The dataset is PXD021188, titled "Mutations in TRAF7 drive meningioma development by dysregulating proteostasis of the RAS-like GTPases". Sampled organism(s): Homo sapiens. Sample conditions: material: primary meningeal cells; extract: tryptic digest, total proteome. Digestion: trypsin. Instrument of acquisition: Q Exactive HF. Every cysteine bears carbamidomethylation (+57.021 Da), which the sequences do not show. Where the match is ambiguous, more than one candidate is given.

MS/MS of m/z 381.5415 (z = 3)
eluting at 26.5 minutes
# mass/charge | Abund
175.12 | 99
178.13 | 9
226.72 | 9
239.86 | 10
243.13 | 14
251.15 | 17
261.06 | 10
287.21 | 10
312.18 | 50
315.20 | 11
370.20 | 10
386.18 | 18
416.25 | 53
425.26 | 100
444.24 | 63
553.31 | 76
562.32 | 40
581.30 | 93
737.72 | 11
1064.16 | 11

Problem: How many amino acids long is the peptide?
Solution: It has 9 residues.

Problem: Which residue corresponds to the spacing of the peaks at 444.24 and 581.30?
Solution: The spacing of 137.06 matches histidine (H), whose residue mass is 137.06.

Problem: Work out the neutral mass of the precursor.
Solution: Take the m/z, subtract 1.00728, multiply what remains by 3, and you get 1141.603 Da.

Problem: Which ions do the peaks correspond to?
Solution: {"y1": 175.12, "y2": 312.18, "y3": 425.26, "y4": 562.32, "b4": 444.24, "b5": 581.30, "a4": 416.25, "a5": 553.31, "internal HL": 251.15}

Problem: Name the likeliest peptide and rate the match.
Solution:
  RMGVHHLHR (confidence 0.99)

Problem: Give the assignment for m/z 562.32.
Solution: m/z 562.32 corresponds to y4, i.e. the last 4 residues (HLHR), charge 1+.

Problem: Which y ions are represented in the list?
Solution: y1, y2, y3 and y4.